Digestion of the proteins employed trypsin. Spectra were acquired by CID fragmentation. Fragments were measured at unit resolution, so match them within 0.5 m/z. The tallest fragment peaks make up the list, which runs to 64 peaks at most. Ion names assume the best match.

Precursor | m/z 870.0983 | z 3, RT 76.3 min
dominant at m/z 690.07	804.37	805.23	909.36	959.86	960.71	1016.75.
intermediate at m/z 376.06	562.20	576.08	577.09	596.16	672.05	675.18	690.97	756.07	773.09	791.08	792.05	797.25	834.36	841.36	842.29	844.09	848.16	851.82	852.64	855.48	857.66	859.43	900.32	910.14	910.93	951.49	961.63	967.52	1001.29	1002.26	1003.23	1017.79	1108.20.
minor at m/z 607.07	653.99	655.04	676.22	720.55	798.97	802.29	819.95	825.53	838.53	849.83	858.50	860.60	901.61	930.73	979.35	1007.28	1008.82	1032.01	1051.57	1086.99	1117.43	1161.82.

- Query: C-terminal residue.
  Lysine, written K.

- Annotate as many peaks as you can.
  {"376.06": "y3 +TQK", "576.08": "y5 +SL", "675.18": "y6 +V", "1117.43": "y10", "756.07": "y13^2+ +DDY", "804.37": "y14^2+ +P", "909.36": "y16^2+ +PI", "959.86": "y17^2+ +T", "690.07": "b6", "791.08": "b7 +T", "1001.29": "b9 +PI", "607.07": "b11^2+ +PD", "967.52": "b17^2+", "672.05": "b6-H2O", "773.09": "b7-H2O", "1016.75": "b18^2+ or y18^2+", "676.22": "y6 isotope", "690.97": "b6 isotope", "1002.26": "b9 isotope"}

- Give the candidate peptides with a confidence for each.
  1) STSDWITPIPDDYNSQLVSLTQK [99%]

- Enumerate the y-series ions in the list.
  y3, y5, y6, y10, y13, y14, y16 and y17.

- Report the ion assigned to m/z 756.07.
  m/z 756.07 is due to y13^2+, that is, the last 13 residues (DDYNSQLVSLTQK), charge 2+.

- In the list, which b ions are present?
  b6, b7, b9, b11 and b17.

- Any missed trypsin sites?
  None.